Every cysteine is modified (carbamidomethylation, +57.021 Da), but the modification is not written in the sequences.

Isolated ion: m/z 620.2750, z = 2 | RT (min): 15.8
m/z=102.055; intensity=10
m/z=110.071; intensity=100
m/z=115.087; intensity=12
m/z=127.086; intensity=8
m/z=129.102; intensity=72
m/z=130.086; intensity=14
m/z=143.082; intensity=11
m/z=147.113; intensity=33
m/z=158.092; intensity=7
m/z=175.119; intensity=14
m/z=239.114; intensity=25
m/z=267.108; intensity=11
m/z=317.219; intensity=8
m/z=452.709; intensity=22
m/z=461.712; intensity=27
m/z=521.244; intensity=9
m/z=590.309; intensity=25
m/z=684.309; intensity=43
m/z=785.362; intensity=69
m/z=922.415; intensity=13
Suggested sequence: TSEHTYQMSR (high, 99%)
Modifications: none; Formula: C50H78N16O19S; Calculated monoisotopic mass: 1238.5350 Da; Error: +0.4 ppm; Protein's organism: Dreissena polymorpha; Measured neutral mass: 1238.535 Da; Stretches of unproven order: T1-E3, Q7-S9
Ion assignments: immonium E 102.06; immonium H 110.07; y(1)-NH3 158.09; y(1) 175.12; internal-HT 239.11; internal-EH 267.11; y(7)-H2O 2+ 452.71; y(7) 2+ 461.71; y(4) 521.24; y(5) 684.31; y(6) 785.36; y(7) 922.42

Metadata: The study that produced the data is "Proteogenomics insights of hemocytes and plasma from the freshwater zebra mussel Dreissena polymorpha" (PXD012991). The origin of the sample is Dreissena polymorpha. Proteins run briefly into SDS-PAGE, excised as a single band, trypsin digested; peptides analysed by LC-MS/MS on a Q Exactive HF. Digestion protease: trypsin.